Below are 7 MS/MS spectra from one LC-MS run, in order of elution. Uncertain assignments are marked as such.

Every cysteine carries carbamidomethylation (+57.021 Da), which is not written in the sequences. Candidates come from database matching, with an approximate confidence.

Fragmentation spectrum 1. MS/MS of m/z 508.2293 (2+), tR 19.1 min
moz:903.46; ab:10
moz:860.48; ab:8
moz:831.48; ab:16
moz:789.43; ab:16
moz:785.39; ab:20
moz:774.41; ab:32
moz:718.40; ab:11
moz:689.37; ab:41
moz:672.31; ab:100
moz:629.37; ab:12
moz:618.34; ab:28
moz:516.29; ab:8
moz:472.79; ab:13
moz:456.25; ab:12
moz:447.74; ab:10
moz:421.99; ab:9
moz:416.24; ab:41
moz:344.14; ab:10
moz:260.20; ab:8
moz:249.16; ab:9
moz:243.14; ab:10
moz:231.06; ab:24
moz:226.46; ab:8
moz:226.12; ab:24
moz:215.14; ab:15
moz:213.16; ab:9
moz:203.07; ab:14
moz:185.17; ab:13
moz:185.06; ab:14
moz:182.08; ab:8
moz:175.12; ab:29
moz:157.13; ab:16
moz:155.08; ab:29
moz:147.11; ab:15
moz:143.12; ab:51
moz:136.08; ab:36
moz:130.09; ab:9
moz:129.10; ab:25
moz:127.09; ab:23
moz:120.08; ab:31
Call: DDLYGNYR, fairly high
Share of listed intensity explained: 29%
What each peak is:
moz:903.46; ab:10; ion:unknown
moz:860.48; ab:8; ion:unknown
moz:831.48; ab:16; ion:unknown
moz:789.43; ab:16; ion:unknown
moz:785.39; ab:20; ion:y6+
moz:774.41; ab:32; ion:unknown
moz:718.40; ab:11; ion:unknown
moz:689.37; ab:41; ion:unknown
moz:672.31; ab:100; ion:y5+
moz:629.37; ab:12; ion:unknown
moz:618.34; ab:28; ion:unknown
moz:516.29; ab:8; ion:unknown
moz:472.79; ab:13; ion:unknown
moz:456.25; ab:12; ion:unknown
moz:447.74; ab:10; ion:unknown
moz:421.99; ab:9; ion:unknown
moz:416.24; ab:41; ion:unknown
moz:344.14; ab:10; ion:b3+
moz:260.20; ab:8; ion:unknown
moz:249.16; ab:9; ion:unknown
moz:243.14; ab:10; ion:unknown
moz:231.06; ab:24; ion:b2+
moz:226.46; ab:8; ion:unknown
moz:226.12; ab:24; ion:unknown
moz:215.14; ab:15; ion:unknown
moz:213.16; ab:9; ion:unknown
moz:203.07; ab:14; ion:a2+
moz:185.17; ab:13; ion:unknown
moz:185.06; ab:14; ion:unknown
moz:182.08; ab:8; ion:unknown
moz:175.12; ab:29; ion:y1+
moz:157.13; ab:16; ion:unknown
moz:155.08; ab:29; ion:unknown
moz:147.11; ab:15; ion:unknown
moz:143.12; ab:51; ion:unknown
moz:136.08; ab:36; ion:immonium Y
moz:130.09; ab:9; ion:unknown
moz:129.10; ab:25; ion:unknown
moz:127.09; ab:23; ion:unknown
moz:120.08; ab:31; ion:unknown

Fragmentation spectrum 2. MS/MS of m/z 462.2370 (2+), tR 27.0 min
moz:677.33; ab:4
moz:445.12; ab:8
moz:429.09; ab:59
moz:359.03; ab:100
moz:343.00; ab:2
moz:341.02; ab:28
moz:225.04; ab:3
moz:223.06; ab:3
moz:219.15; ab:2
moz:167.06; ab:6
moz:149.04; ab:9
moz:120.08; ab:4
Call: FVEEMIR, low
What each peak is:
moz:677.33; ab:4; ion:y5+
moz:445.12; ab:8; ion:unknown
moz:429.09; ab:59; ion:unknown
moz:359.03; ab:100; ion:unknown
moz:343.00; ab:2; ion:unknown
moz:341.02; ab:28; ion:unknown
moz:225.04; ab:3; ion:unknown
moz:223.06; ab:3; ion:unknown
moz:219.15; ab:2; ion:a2+
moz:167.06; ab:6; ion:unknown
moz:149.04; ab:9; ion:unknown
moz:120.08; ab:4; ion:immonium F

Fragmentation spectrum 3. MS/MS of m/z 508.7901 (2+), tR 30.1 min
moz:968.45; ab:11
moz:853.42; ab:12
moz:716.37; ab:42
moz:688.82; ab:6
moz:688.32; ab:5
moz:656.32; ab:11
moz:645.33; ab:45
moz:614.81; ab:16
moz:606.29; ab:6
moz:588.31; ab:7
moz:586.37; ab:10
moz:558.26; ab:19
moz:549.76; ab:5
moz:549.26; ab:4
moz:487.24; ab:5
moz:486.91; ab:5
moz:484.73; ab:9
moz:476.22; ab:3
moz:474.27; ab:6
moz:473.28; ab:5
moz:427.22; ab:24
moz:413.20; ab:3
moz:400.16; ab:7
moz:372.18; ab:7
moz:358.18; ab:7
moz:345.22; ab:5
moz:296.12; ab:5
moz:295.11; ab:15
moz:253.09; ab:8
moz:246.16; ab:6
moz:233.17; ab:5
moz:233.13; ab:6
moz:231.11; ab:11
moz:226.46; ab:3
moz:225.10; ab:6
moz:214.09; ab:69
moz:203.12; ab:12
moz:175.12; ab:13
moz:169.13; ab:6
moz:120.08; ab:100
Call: [+42.0106]-TTSVIVAGAR, fairly high
Share of listed intensity explained: 7%
What each peak is:
moz:968.45; ab:11; ion:unknown
moz:853.42; ab:12; ion:unknown
moz:716.37; ab:42; ion:unknown
moz:688.82; ab:6; ion:unknown
moz:688.32; ab:5; ion:unknown
moz:656.32; ab:11; ion:unknown
moz:645.33; ab:45; ion:unknown
moz:614.81; ab:16; ion:unknown
moz:606.29; ab:6; ion:unknown
moz:588.31; ab:7; ion:unknown
moz:586.37; ab:10; ion:y6+
moz:558.26; ab:19; ion:unknown
moz:549.76; ab:5; ion:unknown
moz:549.26; ab:4; ion:unknown
moz:487.24; ab:5; ion:unknown
moz:486.91; ab:5; ion:unknown
moz:484.73; ab:9; ion:unknown
moz:476.22; ab:3; ion:unknown
moz:474.27; ab:6; ion:unknown
moz:473.28; ab:5; ion:y5+
moz:427.22; ab:24; ion:unknown
moz:413.20; ab:3; ion:b4-H2O+
moz:400.16; ab:7; ion:unknown
moz:372.18; ab:7; ion:unknown
moz:358.18; ab:7; ion:unknown
moz:345.22; ab:5; ion:unknown
moz:296.12; ab:5; ion:unknown
moz:295.11; ab:15; ion:unknown
moz:253.09; ab:8; ion:unknown
moz:246.16; ab:6; ion:y2+
moz:233.17; ab:5; ion:unknown
moz:233.13; ab:6; ion:unknown
moz:231.11; ab:11; ion:unknown
moz:226.46; ab:3; ion:unknown
moz:225.10; ab:6; ion:unknown
moz:214.09; ab:69; ion:unknown
moz:203.12; ab:12; ion:unknown
moz:175.12; ab:13; ion:y1+
moz:169.13; ab:6; ion:unknown
moz:120.08; ab:100; ion:unknown
Apparently also in the isolation window: FM[+15.9949]IFDHAGNEVAR [z=3] - b2+ 295.11; y3+ 345.22; y4+ 474.27; y5+ 588.31; y6+ 645.33; y7+ 716.37; y8+ 853.42; y9+ 968.45

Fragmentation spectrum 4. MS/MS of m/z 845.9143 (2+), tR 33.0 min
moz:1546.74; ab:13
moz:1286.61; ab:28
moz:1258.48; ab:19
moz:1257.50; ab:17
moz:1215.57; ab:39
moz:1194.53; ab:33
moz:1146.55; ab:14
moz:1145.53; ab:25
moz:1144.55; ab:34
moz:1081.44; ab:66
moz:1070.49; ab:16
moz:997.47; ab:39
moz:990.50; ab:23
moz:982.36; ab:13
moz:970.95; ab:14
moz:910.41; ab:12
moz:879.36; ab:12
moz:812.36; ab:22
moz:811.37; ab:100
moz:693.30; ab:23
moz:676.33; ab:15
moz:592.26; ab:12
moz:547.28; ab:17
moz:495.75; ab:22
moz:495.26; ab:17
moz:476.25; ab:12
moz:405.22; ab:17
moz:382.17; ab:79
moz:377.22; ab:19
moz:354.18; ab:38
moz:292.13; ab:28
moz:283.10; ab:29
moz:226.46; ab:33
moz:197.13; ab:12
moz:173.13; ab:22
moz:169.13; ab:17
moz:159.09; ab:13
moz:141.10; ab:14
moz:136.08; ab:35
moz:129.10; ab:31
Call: AGYIAAFSVPSEHGER, fairly high
Share of listed intensity explained: 35%
What each peak is:
moz:1546.74; ab:13; ion:unknown
moz:1286.61; ab:28; ion:y12+
moz:1258.48; ab:19; ion:unknown
moz:1257.50; ab:17; ion:unknown
moz:1215.57; ab:39; ion:y11+
moz:1194.53; ab:33; ion:unknown
moz:1146.55; ab:14; ion:unknown
moz:1145.53; ab:25; ion:unknown
moz:1144.55; ab:34; ion:y10+
moz:1081.44; ab:66; ion:unknown
moz:1070.49; ab:16; ion:unknown
moz:997.47; ab:39; ion:y9+
moz:990.50; ab:23; ion:unknown
moz:982.36; ab:13; ion:unknown
moz:970.95; ab:14; ion:unknown
moz:910.41; ab:12; ion:unknown
moz:879.36; ab:12; ion:unknown
moz:812.36; ab:22; ion:unknown
moz:811.37; ab:100; ion:y7+
moz:693.30; ab:23; ion:unknown
moz:676.33; ab:15; ion:unknown
moz:592.26; ab:12; ion:unknown
moz:547.28; ab:17; ion:b6+
moz:495.75; ab:22; ion:unknown
moz:495.26; ab:17; ion:unknown
moz:476.25; ab:12; ion:b5+
moz:405.22; ab:17; ion:b4+
moz:382.17; ab:79; ion:unknown
moz:377.22; ab:19; ion:a4+
moz:354.18; ab:38; ion:unknown
moz:292.13; ab:28; ion:b3+
moz:283.10; ab:29; ion:unknown
moz:226.46; ab:33; ion:unknown
moz:197.13; ab:12; ion:unknown
moz:173.13; ab:22; ion:unknown
moz:169.13; ab:17; ion:unknown
moz:159.09; ab:13; ion:unknown
moz:141.10; ab:14; ion:unknown
moz:136.08; ab:35; ion:immonium Y
moz:129.10; ab:31; ion:unknown

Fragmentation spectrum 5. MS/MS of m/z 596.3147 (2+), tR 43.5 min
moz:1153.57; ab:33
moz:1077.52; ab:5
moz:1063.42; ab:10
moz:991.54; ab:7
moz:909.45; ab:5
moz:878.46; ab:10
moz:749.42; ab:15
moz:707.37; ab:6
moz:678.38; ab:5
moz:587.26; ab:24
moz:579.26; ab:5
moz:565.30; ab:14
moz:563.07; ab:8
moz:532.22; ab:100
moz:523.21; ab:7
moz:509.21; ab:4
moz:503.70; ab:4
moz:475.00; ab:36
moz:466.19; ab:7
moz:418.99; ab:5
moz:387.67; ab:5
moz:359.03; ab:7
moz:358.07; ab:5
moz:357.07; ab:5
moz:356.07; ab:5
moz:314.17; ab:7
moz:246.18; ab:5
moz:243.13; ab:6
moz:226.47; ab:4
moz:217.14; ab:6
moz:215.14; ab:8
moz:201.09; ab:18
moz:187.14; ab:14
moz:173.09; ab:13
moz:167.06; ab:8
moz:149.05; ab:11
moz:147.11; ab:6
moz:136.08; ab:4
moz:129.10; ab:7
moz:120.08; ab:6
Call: AELEAIFGDVK, high
Share of listed intensity explained: 24%
What each peak is:
moz:1153.57; ab:33; ion:unknown
moz:1077.52; ab:5; ion:unknown
moz:1063.42; ab:10; ion:unknown
moz:991.54; ab:7; ion:y9+
moz:909.45; ab:5; ion:unknown
moz:878.46; ab:10; ion:y8+
moz:749.42; ab:15; ion:y7+
moz:707.37; ab:6; ion:unknown
moz:678.38; ab:5; ion:y6+
moz:587.26; ab:24; ion:unknown
moz:579.26; ab:5; ion:unknown
moz:565.30; ab:14; ion:y5+
moz:563.07; ab:8; ion:unknown
moz:532.22; ab:100; ion:unknown
moz:523.21; ab:7; ion:unknown
moz:509.21; ab:4; ion:unknown
moz:503.70; ab:4; ion:unknown
moz:475.00; ab:36; ion:unknown
moz:466.19; ab:7; ion:unknown
moz:418.99; ab:5; ion:unknown
moz:387.67; ab:5; ion:unknown
moz:359.03; ab:7; ion:unknown
moz:358.07; ab:5; ion:unknown
moz:357.07; ab:5; ion:unknown
moz:356.07; ab:5; ion:unknown
moz:314.17; ab:7; ion:b3+
moz:246.18; ab:5; ion:y2+
moz:243.13; ab:6; ion:unknown
moz:226.47; ab:4; ion:unknown
moz:217.14; ab:6; ion:unknown
moz:215.14; ab:8; ion:unknown
moz:201.09; ab:18; ion:b2+
moz:187.14; ab:14; ion:unknown
moz:173.09; ab:13; ion:a2+
moz:167.06; ab:8; ion:unknown
moz:149.05; ab:11; ion:unknown
moz:147.11; ab:6; ion:y1+
moz:136.08; ab:4; ion:unknown
moz:129.10; ab:7; ion:y1-H2O+
moz:120.08; ab:6; ion:immonium F

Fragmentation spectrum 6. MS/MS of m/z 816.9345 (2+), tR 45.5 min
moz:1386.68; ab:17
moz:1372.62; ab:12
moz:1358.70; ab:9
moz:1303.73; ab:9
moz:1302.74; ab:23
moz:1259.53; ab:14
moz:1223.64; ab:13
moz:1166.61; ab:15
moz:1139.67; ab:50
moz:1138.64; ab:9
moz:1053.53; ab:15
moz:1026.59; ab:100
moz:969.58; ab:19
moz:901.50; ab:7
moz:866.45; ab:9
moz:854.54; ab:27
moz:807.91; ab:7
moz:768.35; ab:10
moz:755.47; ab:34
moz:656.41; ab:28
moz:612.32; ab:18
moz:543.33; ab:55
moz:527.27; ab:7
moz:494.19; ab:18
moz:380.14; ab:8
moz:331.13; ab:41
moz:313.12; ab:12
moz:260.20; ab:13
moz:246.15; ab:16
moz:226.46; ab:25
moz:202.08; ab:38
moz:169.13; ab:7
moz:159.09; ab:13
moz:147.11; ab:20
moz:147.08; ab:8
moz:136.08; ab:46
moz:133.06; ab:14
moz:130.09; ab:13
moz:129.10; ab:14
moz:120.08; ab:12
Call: NSEYLGDVVLPASIR, high
Share of listed intensity explained: 60%
What each peak is:
moz:1386.68; ab:17; ion:unknown
moz:1372.62; ab:12; ion:unknown
moz:1358.70; ab:9; ion:unknown
moz:1303.73; ab:9; ion:unknown
moz:1302.74; ab:23; ion:y12+
moz:1259.53; ab:14; ion:unknown
moz:1223.64; ab:13; ion:unknown
moz:1166.61; ab:15; ion:unknown
moz:1139.67; ab:50; ion:y11+
moz:1138.64; ab:9; ion:unknown
moz:1053.53; ab:15; ion:unknown
moz:1026.59; ab:100; ion:y10+
moz:969.58; ab:19; ion:y9+
moz:901.50; ab:7; ion:unknown
moz:866.45; ab:9; ion:unknown
moz:854.54; ab:27; ion:y8+
moz:807.91; ab:7; ion:unknown
moz:768.35; ab:10; ion:unknown
moz:755.47; ab:34; ion:y7+
moz:656.41; ab:28; ion:y6+
moz:612.32; ab:18; ion:unknown
moz:543.33; ab:55; ion:y5+
moz:527.27; ab:7; ion:unknown
moz:494.19; ab:18; ion:b4+
moz:380.14; ab:8; ion:internal SEY
moz:331.13; ab:41; ion:b3+
moz:313.12; ab:12; ion:b3-H2O+
moz:260.20; ab:13; ion:unknown
moz:246.15; ab:16; ion:unknown
moz:226.46; ab:25; ion:unknown
moz:202.08; ab:38; ion:b2+
moz:169.13; ab:7; ion:unknown
moz:159.09; ab:13; ion:unknown
moz:147.11; ab:20; ion:unknown
moz:147.08; ab:8; ion:unknown
moz:136.08; ab:46; ion:immonium Y
moz:133.06; ab:14; ion:unknown
moz:130.09; ab:13; ion:unknown
moz:129.10; ab:14; ion:unknown
moz:120.08; ab:12; ion:unknown

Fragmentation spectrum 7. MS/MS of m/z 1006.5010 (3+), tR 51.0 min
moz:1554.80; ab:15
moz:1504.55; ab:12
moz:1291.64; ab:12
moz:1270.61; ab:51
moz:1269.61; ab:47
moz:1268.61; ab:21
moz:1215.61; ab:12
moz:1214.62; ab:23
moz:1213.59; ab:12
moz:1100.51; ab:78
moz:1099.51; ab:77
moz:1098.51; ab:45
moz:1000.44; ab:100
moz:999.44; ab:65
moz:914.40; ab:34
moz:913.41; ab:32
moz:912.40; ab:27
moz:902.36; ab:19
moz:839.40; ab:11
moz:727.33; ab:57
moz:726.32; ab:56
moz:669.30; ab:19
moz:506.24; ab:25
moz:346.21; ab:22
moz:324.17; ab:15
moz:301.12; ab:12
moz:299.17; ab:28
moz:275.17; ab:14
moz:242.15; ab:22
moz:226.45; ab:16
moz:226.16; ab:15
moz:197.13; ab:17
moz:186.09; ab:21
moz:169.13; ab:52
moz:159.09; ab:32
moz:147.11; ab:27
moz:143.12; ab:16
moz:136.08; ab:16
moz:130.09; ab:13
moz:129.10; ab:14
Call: SVHLTDWPEADVLPKDPDLVAAMDQVR, low; alternatively QYNMAGDQAYFYKNPLTPTQRLAAQK, very low
Different peptides fit this precursor.
What each peak is under the best match:
moz:1554.80; ab:15; ion:y14+
moz:1504.55; ab:12; ion:unknown
moz:1291.64; ab:12; ion:unknown
moz:1270.61; ab:51; ion:unknown
moz:1269.61; ab:47; ion:unknown
moz:1268.61; ab:21; ion:unknown
moz:1215.61; ab:12; ion:unknown
moz:1214.62; ab:23; ion:y11+
moz:1213.59; ab:12; ion:unknown
moz:1100.51; ab:78; ion:unknown
moz:1099.51; ab:77; ion:unknown
moz:1098.51; ab:45; ion:unknown
moz:1000.44; ab:100; ion:unknown
moz:999.44; ab:65; ion:unknown
moz:914.40; ab:34; ion:unknown
moz:913.41; ab:32; ion:unknown
moz:912.40; ab:27; ion:unknown
moz:902.36; ab:19; ion:unknown
moz:839.40; ab:11; ion:b7+
moz:727.33; ab:57; ion:unknown
moz:726.32; ab:56; ion:unknown
moz:669.30; ab:19; ion:unknown
moz:506.24; ab:25; ion:unknown
moz:346.21; ab:22; ion:unknown
moz:324.17; ab:15; ion:b3+
moz:301.12; ab:12; ion:unknown
moz:299.17; ab:28; ion:unknown
moz:275.17; ab:14; ion:unknown
moz:242.15; ab:22; ion:unknown
moz:226.45; ab:16; ion:unknown
moz:226.16; ab:15; ion:unknown
moz:197.13; ab:17; ion:unknown
moz:186.09; ab:21; ion:unknown
moz:169.13; ab:52; ion:unknown
moz:159.09; ab:32; ion:immonium W
moz:147.11; ab:27; ion:unknown
moz:143.12; ab:16; ion:unknown
moz:136.08; ab:16; ion:unknown
moz:130.09; ab:13; ion:unknown
moz:129.10; ab:14; ion:unknown

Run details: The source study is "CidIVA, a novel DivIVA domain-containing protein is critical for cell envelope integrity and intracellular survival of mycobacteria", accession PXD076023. FLAG immunoprecipitation from cell lysates; reduction with TCEP, alkylation with iodoacetamide, trypsin digestion 16 h at 37 °C, C18 cleanup; LC-MS/MS on Orbitrap, Proteome Discoverer results. Sample details: organism: Mycobacterium smegmatis; material: cell lysate immunoprecipitate; treatment: anti-FLAG pull-down; time: 12 h growth. The proteins were cleaved with trypsin. Acquisition: HCD on orbitrap.